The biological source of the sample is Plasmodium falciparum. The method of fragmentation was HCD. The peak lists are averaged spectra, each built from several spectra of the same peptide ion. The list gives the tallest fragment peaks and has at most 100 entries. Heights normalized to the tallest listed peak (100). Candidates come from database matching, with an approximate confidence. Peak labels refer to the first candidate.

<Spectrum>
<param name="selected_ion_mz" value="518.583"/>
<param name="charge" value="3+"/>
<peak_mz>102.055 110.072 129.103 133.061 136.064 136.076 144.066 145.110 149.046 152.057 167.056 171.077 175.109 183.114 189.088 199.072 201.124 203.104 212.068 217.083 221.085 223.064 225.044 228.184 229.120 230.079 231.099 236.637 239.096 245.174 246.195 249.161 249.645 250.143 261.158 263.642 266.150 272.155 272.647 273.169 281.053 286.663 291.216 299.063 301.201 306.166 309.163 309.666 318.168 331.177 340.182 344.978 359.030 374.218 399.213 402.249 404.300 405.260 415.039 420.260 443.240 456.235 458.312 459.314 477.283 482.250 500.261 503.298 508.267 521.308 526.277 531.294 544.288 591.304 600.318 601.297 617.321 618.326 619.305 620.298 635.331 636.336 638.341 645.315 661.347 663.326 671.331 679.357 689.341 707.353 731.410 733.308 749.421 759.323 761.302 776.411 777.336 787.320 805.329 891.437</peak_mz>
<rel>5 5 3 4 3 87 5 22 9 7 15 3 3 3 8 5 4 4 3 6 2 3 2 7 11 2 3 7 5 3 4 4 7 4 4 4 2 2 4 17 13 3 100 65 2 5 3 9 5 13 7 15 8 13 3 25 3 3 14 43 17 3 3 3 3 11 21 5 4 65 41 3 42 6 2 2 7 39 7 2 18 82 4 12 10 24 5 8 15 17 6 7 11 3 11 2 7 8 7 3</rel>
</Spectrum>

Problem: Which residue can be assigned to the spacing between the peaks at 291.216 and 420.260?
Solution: Observed difference: 129.044. Matching residue: glutamate (E). Residue mass: 129.043.

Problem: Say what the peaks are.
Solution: 291.22 y1 | 136.08 immonium Y | 636.34 y4 | 521.31 y3 | 420.26 y2 | 544.29 b4-H3PO4 | 618.33 y4-H2O | 402.25 y2-H2O | 145.11 cleaved tag | 273.17 b1 | 443.24 b3-H3PO4 | 707.35 b5-H3PO4 | 374.22 b2 | 229.12 ID internal | 749.42 y5 | 309.67 y4-H2O++ | 787.32 b5-H2O | 189.09 DT-CO internal | 805.33 b5 | 619.31 y4-NH3 | 777.34 a5 | 217.08 DT internal | 731.41 y5-H2O | 102.06 immonium E | 503.30 y3-H2O | 199.07 DT-H2O internal | 201.12 ID-CO internal | 261.16 y3++ | 203.10 TE-CO internal | 245.17 a1 | 231.10 TE internal | 620.30 y4-NH3 isotope

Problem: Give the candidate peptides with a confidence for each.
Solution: [iTRAQ4plex]-QTS[Phospho]TYIDTEK[iTRAQ4plex], 90%; alternatively [iTRAQ4plex]-QTST[Phospho]YIDTEK[iTRAQ4plex], 5%
Too few site-determining ions to place the modification firmly.

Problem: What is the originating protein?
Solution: Cytoadherence-linked asexual protein 3.1 (CLAG3.1, O77310), residues 1380 to 1389.

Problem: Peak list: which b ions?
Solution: b1, b2 and b5.

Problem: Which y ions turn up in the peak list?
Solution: y1, y2, y3, y4 and y5.